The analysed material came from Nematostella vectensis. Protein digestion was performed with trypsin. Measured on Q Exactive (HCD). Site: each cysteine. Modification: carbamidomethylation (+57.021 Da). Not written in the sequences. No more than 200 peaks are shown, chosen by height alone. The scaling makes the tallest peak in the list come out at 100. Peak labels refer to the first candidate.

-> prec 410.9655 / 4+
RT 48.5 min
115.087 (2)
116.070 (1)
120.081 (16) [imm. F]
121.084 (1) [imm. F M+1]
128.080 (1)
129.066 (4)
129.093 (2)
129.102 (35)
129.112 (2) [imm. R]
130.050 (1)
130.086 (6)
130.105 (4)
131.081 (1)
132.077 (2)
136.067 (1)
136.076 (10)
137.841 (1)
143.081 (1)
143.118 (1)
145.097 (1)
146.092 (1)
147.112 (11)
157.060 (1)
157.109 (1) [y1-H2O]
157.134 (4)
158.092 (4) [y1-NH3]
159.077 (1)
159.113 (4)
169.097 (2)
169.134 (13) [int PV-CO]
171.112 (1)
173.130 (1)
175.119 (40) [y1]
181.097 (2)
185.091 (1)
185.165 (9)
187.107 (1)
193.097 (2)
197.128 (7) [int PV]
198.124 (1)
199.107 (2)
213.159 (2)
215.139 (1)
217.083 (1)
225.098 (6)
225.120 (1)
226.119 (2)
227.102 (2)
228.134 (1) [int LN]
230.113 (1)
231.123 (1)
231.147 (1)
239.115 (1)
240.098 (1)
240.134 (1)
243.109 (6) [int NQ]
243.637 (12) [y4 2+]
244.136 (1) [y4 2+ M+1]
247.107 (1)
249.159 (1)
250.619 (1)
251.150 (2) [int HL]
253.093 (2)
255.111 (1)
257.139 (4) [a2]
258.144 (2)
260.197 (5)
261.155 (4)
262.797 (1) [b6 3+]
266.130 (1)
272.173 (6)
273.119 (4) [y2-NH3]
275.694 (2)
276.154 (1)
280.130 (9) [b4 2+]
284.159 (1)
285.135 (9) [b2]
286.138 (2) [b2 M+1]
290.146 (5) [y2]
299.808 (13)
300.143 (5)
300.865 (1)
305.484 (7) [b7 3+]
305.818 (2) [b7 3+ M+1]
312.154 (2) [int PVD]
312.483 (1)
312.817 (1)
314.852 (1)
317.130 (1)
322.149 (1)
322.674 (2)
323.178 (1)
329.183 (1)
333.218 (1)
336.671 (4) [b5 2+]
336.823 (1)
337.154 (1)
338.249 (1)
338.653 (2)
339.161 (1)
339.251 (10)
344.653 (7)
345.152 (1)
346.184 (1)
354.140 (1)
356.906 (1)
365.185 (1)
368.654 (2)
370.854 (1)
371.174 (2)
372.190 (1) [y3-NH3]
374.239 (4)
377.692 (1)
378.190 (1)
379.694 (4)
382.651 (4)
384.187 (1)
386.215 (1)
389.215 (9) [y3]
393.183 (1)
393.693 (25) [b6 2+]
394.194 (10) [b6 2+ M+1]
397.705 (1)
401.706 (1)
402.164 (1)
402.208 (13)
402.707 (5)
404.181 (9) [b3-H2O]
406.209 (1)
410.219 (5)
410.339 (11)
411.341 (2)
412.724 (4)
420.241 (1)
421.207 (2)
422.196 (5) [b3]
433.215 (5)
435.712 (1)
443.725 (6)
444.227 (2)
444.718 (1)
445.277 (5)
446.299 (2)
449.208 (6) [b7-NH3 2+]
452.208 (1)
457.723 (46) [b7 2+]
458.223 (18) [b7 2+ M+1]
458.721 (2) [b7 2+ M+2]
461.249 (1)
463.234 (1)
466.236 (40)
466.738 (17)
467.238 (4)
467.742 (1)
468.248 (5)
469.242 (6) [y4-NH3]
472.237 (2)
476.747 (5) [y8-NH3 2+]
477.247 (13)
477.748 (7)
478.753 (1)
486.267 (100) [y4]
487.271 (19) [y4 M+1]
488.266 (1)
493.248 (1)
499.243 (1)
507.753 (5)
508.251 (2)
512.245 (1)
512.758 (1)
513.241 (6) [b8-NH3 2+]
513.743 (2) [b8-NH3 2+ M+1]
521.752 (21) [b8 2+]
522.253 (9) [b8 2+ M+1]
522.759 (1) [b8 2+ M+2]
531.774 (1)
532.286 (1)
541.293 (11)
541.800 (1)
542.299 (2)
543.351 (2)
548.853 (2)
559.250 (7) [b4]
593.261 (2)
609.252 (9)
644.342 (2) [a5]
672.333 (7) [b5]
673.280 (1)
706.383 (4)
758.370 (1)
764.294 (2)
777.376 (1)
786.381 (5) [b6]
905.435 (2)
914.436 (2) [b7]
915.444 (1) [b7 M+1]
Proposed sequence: HFHHLNQQIPVDR (99%)
Mods: none; Formula: C73H109N25O19; Monoisotopic mass: 1639.8332 Da; Precursor error: -0.2 ppm; Intensity explained: 51%; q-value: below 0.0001; Protein's organism: Nematostella vectensis; Residues the ladder does not order: H1-F2